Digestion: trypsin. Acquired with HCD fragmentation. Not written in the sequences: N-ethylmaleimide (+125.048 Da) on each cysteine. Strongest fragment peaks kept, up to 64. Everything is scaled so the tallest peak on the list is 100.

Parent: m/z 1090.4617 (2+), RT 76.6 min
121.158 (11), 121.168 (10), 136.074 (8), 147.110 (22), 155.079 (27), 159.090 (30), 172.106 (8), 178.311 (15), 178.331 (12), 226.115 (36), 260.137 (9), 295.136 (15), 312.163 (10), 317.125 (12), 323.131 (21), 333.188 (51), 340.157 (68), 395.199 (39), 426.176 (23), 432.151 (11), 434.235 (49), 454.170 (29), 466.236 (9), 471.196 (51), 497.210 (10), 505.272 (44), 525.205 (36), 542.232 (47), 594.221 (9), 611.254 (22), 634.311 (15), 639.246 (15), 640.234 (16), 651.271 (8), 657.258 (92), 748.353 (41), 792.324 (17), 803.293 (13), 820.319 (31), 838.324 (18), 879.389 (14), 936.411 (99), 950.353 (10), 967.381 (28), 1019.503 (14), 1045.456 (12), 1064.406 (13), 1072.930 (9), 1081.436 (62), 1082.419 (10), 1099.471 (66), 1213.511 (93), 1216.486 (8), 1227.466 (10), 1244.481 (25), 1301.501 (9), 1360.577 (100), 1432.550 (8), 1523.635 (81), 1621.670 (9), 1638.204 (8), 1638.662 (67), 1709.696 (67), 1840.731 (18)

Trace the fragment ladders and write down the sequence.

In neutral form, the 2+ precursor at m/z 1090.4617 has a mass of 2178.909 Da.

y series | from C-terminus | start H2O + H+ (19.018):
y1 147.110: +128.092 = K
y2 333.188: +186.078 = W
y3 434.235: +101.047 = T
y4 505.272: +71.037 = A
y5 634.311: +129.039 = E
y6 748.353: +114.042 = N
y7 879.389: +131.036 = M
y8 936.411: +57.022 = G
y9 1099.471: +163.060 = Y
y10 1213.511: +114.040 = N
y11 1360.577: +147.066 = F
y12 1523.635: +163.058 = Y
y13 1638.662: +115.027 = D
y14 1709.696: +71.034 = A
y15 1840.731: +131.035 = M
From the end of the y ladder to the whole peptide (MH+): 339.19 = a gap, left open

b series, read from the N-terminus, starting from a proton (1.007):
b2 155.079: +154.072 = a gap, perhaps G + P
b3 226.115: +71.036 = A
b4 340.157: +114.042 = N
b5 471.196: +131.039 = M
b6 542.232: +71.036 = A
b7 657.258: +115.026 = D
b8 820.319: +163.061 = Y
b9 967.381: +147.062 = F
b10 1081.436: +114.055 = N
b11 1244.481: +163.045 = Y
b12 1301.501: +57.020 = G
b13 1432.550: +131.049 = M

What the steps support is {154.072}ANMADYFNYGMNEATWK; they leave the rest open.

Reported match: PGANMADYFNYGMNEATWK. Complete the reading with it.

PG weighs 154.074, for the gap of 154.072.
Calculated mass 2178.914 Da; observed 2178.909 Da.

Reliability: secure, 99%
Fragment ions: 136.074 imm. Y | 147.110 y1 | 155.079 b2 | 159.090 imm. W | 226.115 b3 | 312.163 a4 | 317.125 internal-ANM | 323.131 b4-NH3 | 333.188 y2 | 340.157 b4 | 432.151 internal-NMAD | 434.235 y3 | 454.170 b5-NH3 | 471.196 b5 | 505.272 y4 | 525.205 b6-NH3 | 542.232 b6 | 634.311 y5 | 639.246 b7-H2O | 640.234 b7-NH3 | 657.258 b7 | 748.353 y6 | 792.324 a8 | 803.293 b8-NH3 | 820.319 b8 | 879.389 y7 | 936.411 y8 | 950.353 b9-NH3 | 967.381 b9 | 1064.406 b10-NH3 | 1081.436 b10 | 1099.471 y9 | 1213.511 y10 | 1216.486 a11 | 1227.466 b11-NH3 | 1244.481 b11 | 1301.501 b12 | 1360.577 y11 | 1432.550 b13 | 1523.635 y12 | 1638.662 y13 | 1709.696 y14 | 1840.731 y15